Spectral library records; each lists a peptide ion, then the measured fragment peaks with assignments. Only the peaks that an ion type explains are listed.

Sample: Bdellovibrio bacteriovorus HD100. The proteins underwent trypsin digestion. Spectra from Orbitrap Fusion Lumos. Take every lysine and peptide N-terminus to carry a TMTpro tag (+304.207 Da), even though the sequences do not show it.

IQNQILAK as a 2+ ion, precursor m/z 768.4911
<p m="305.21" h="42"/> tag ion
<p m="371.17" h="8"/> internal QNQ
<p m="390.30" h="35"/> a1
<p m="418.30" h="100"/> b1
<p m="451.32" h="81"/> y1
<p m="484.25" h="9"/> internal QNQI
<p m="518.36" h="10"/> a2
<p m="522.36" h="72"/> y2
<p m="546.36" h="53"/> b2
<p m="635.44" h="98"/> y3
<p m="660.40" h="25"/> b3
<p m="748.53" h="40"/> y4
<p m="759.98" h="53"/> precursor-NH3^2+
<p m="788.46" h="92"/> b4
<p m="873.55" h="17"/> a5
<p m="876.58" h="15"/> y5
<p m="901.54" h="80"/> b5
<p m="990.63" h="34"/> y6
<p m="1014.63" h="60"/> b6
<p m="1085.67" h="36"/> b7
<p m="1101.66" h="14"/> y7-NH3
<p m="1118.68" h="35"/> y7
Posterior probability: 99%

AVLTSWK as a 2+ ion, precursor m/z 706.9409
<p m="305.21" h="37"/> tag ion
<p m="348.26" h="26"/> a1
<p m="376.25" h="100"/> b1
<p m="447.32" h="16"/> a2
<p m="451.32" h="89"/> y1
<p m="475.32" h="96"/> b2
<p m="560.41" h="10"/> a3
<p m="588.40" h="75"/> b3
<p m="637.40" h="50"/> y2
<p m="671.44" h="8"/> b4-H2O
<p m="689.45" h="51"/> b4
<p m="697.93" h="10"/> precursor-H2O^2+
<p m="724.43" h="62"/> y3
<p m="758.47" h="20"/> b5-H2O
<p m="776.48" h="35"/> b5
<p m="807.47" h="4"/> y4-H2O
<p m="825.48" h="61"/> y4
<p m="934.57" h="15"/> a6
<p m="938.56" h="56"/> y5
<p m="944.55" h="15"/> b6-H2O
<p m="962.56" h="11"/> b6
<p m="1037.63" h="39"/> y6
Posterior probability: 99%

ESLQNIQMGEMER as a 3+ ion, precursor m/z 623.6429
<p m="305.21" h="11"/> tag ion
<p m="406.26" h="5"/> a1
<p m="418.18" h="11"/> y3-NH3
<p m="431.68" h="10"/> y7-H2O^2+
<p m="434.26" h="39"/> b1
<p m="435.20" h="17"/> y3
<p m="493.30" h="6"/> a2
<p m="503.28" h="30"/> b2-H2O
<p m="521.29" h="100"/> b2
<p m="564.24" h="9"/> y4
<p m="606.38" h="22"/> a3
<p m="616.36" h="15"/> b3-H2O
<p m="621.26" h="68"/> y5
<p m="634.37" h="84"/> b3
<p m="752.30" h="74"/> y6
<p m="762.43" h="64"/> b4
<p m="848.48" h="12"/> a5
<p m="859.45" h="7"/> b5-NH3
<p m="862.35" h="14"/> y7-H2O
<p m="863.34" h="31"/> y7-NH3
<p m="876.47" h="69"/> b5
<p m="880.36" h="87"/> y7
<p m="989.56" h="6"/> b6
<p m="993.45" h="14"/> y8
<p m="1107.49" h="17"/> y9
Posterior probability: 99%